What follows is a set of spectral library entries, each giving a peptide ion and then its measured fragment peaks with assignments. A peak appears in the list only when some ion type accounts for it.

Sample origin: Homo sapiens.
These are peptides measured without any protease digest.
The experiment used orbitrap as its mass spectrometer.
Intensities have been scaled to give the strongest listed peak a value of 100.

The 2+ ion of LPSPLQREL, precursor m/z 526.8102
84.046 5 E-H2O immonium
86.097 68 L/I immonium
102.056 12 E immonium
132.102 9 y1
183.150 10 a2
211.144 11 b2
298.176 9 b3
395.229 8 b4
545.305 15 y4
755.444 100 y6
842.473 43 y7
939.526 52 y8
Chance of being right: 0.99